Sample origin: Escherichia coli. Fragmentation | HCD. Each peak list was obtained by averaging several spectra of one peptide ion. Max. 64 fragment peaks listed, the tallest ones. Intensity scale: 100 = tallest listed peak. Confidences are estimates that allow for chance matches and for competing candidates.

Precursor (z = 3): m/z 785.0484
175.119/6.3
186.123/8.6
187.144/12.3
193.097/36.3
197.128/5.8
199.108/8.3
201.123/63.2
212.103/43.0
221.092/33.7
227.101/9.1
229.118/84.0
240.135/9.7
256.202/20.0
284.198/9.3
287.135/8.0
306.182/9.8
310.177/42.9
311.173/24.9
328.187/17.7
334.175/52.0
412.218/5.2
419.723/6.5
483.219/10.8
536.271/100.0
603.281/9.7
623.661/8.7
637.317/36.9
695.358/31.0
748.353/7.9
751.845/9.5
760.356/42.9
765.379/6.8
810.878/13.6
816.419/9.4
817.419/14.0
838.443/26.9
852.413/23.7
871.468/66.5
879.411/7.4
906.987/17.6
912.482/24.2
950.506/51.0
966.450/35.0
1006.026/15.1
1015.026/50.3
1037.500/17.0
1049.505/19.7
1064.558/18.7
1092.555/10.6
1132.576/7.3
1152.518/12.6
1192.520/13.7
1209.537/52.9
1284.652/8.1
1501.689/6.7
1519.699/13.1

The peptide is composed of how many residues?
22 residues long.

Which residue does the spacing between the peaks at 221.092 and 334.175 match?
The separation is 113.083, consistent with leucine or isoleucine (L/I) at residue mass 113.084.

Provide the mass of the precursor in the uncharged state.
The value is 2352.123 Da, the product of (m/z − 1.00728) and 3.

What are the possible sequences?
{"GYIANTLTPNVGDANSQTPEYK": "confident"}

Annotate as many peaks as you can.
- y4, 536.271
- y11, 1209.537
- b3, 334.175
- PN internal, 212.103
- y14^2+, 760.356
- y2, 310.177
- y5, 637.317
- a2, 193.097
- y8, 966.450
- b2, 221.092
- PNV internal, 311.173
- y7, 852.413
- y9, 1037.500
- b8-NH3, 817.419
- y11-NH3, 1192.520
- y15^2+, 810.878
- y14, 1519.699
- y10, 1152.518
- PNVGD internal, 483.219
- a3, 306.182
- b6-NH3, 603.281
- y14-NH3^2+, 751.845
- b8-H2O, 816.419
- PE internal, 227.101
- TP internal, 199.108
- ANT internal, 287.135
- y6-NH3, 748.353
- y6, 765.379
- TPNV internal, 412.218

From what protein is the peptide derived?
Formate dehydrogenase, nitrate-inducible, major subunit (fdnG, P24183), residues 985 to 1006.

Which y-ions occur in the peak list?
y2, y4, y5, y6, y7, y8, y9, y10, y11, y14 and y15.

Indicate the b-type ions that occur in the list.
b2 and b3.

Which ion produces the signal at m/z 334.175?
The peak at m/z 334.175 is assigned to b3, which represents the first 3 residues (GYI), charge 1+.